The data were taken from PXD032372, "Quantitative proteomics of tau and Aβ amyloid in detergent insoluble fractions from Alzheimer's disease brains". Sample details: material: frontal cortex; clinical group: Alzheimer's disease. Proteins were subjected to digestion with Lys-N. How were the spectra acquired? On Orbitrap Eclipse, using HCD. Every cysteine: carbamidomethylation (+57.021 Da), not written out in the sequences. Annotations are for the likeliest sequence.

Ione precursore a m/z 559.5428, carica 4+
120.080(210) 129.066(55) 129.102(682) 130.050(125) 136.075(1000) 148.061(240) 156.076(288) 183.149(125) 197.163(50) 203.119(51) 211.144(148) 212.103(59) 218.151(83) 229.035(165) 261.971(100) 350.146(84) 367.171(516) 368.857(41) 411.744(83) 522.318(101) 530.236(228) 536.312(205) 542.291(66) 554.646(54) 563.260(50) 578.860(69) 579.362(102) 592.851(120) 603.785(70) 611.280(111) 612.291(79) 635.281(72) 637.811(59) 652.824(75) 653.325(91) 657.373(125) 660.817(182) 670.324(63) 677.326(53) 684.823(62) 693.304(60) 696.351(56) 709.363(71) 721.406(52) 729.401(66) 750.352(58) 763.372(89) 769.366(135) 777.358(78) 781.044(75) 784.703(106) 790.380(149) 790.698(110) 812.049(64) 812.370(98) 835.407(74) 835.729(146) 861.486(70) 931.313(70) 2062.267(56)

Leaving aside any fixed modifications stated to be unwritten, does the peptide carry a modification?
No, none to report.

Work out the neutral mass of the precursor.
By the relation M = (m/z − 1.00728) × 4, M is 2234.142 Da.

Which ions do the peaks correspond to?
136.075 [immonium Y], 367.171 [y3], 156.076 [y1], 530.236 [y4], 120.080 [immonium F], 536.312 [b10++], 657.373 [b12++], 592.851 [b11++], 350.146 [y3-NH3], 861.486 [b8], 693.304 [y5], 721.406 [b13++]

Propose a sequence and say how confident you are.
  KTLGGEKFPLIEQTYYPNH 99%

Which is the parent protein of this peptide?
Synapsin-2 (SYN2, Q92777), residues 237 to 255.

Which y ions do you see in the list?
y1, y3, y4 and y5.

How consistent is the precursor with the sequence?
The theoretical value, m/z 559.5416, yields a relative error of +2.2 ppm.